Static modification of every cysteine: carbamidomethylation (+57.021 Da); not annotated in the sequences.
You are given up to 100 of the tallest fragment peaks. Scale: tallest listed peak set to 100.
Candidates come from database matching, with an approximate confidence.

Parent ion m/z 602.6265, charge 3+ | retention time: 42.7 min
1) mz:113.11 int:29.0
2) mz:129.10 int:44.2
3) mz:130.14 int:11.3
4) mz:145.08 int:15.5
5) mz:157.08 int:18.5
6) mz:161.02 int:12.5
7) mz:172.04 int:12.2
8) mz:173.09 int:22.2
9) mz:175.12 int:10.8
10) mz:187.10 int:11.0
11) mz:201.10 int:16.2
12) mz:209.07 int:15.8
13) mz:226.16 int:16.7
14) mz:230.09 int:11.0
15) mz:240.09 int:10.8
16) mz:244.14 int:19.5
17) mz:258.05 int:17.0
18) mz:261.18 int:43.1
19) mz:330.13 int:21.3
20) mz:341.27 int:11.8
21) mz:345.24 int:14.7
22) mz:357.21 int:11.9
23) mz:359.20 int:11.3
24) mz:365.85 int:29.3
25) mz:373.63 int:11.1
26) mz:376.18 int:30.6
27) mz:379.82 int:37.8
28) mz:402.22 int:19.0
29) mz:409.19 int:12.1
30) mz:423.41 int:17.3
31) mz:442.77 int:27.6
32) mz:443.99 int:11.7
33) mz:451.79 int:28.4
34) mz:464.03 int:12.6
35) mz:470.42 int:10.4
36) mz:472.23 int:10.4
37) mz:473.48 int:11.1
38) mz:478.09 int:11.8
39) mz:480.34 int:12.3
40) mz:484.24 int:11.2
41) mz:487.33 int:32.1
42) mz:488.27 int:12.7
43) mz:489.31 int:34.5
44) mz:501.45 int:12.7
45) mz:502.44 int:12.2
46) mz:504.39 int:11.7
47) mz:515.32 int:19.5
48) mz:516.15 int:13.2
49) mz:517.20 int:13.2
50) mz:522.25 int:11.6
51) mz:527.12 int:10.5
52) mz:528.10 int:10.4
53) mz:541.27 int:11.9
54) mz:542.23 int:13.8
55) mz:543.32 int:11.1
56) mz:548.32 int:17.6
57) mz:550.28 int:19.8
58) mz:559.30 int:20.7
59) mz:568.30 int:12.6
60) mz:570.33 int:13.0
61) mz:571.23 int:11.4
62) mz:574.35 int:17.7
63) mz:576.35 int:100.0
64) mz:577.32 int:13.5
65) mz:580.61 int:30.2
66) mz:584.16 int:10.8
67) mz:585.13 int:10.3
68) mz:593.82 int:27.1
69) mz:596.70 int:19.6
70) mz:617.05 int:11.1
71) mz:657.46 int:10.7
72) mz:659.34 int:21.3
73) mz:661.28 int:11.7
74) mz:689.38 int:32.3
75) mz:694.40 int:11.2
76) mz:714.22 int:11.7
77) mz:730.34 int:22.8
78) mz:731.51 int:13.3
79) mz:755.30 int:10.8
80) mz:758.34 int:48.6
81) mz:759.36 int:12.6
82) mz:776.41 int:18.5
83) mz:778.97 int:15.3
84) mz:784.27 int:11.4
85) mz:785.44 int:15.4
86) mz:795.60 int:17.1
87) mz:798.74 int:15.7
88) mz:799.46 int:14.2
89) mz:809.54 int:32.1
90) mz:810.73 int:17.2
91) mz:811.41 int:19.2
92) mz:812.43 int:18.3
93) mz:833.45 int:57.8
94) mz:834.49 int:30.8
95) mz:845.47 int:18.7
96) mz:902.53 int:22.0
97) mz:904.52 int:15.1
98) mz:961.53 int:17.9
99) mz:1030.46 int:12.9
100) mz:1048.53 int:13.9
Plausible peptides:
1) GMGRPCVSGAGSLSIDNK, very high
Modifications: only the fixed ones; Elemental formula: C72H124N24O26S2; Mass error: +0.9 ppm; Cleavages seen: 13 of 17; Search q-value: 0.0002; Order not shown by the fragments: G1-M2, G3-R4, P5-C6, N17-K18
Labelled peaks:
  261.18 y2
  376.18 y3
  489.31 y4
  576.35 y5
  689.38 y6
  776.41 y7
  833.45 y8
  904.52 y9
  961.53 y10
  1048.53 y11
  574.35 y12++
  809.54 y16++
  402.22 b4
  330.13 b6++
  758.34 b7
  379.82 b7++
  845.47 b8
  423.41 b8++
  451.79 b9++
  487.33 b10++
  1030.46 b11
  129.10 y1-H2O
  244.14 y2-NH3
  359.20 y3-NH3
  472.23 y4-NH3 or y10-H2O++
  559.30 b12++ or y5-NH3
  659.34 b6 or b14++
  577.32 y5 isotope
  834.49 y8 isotope

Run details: Species listed for the study: Rhizobium sp. Leaf68 and Sphingomonas sp. Leaf257. Peptides were produced with trypsin as the protease. Spectra were acquired by HCD fragmentation; the instrument was Orbitrap Fusion. MS2 resolution: low (0.5 m/z tolerance).